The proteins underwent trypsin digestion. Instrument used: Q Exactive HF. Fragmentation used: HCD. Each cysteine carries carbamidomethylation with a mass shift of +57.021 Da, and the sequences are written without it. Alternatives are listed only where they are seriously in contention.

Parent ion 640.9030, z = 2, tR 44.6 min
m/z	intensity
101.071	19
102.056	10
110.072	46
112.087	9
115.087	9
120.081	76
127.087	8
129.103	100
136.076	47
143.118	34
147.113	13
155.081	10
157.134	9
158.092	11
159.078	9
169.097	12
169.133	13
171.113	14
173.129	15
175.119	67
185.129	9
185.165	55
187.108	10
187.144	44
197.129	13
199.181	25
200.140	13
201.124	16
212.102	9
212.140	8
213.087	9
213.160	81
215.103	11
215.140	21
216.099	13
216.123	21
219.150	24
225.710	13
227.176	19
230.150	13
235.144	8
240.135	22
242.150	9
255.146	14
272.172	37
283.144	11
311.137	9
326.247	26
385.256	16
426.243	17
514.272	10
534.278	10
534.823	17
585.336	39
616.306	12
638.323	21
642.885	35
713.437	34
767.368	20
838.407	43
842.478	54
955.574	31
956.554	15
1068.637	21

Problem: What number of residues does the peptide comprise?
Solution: 11 residues in total.

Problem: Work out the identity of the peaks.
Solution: 175.119 -> y1+ +R; 272.172 -> y2+ +P; 385.256 -> y3+ +L; 585.336 -> y5+ +AE; 713.437 -> y6+ +K; 842.478 -> y7+ +E; 955.574 -> y8+ +L; 1068.637 -> y9+ +L; 534.823 -> y9++; 213.160 -> b2+ +VL; 326.247 -> b3+ +L; 158.092 -> y1-NH3+; 255.146 -> y2-NH3+; 185.165 -> a2+; 102.056 -> Imm-E; 112.087 -> Imm-R-NH3

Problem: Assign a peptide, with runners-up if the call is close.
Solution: VLLLEKAELPR
Estimated confidence: 0.99
Next best: none

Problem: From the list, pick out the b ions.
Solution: b2 and b3.

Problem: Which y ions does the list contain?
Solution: y1, y2, y3, y5, y6, y7, y8 and y9.

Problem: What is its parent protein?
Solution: Geranylgeranyl reductase family protein (OGH68_04190, A0ABY6I3Z7), residues 46 to 56.

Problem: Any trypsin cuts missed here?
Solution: Yes, 1: after K6.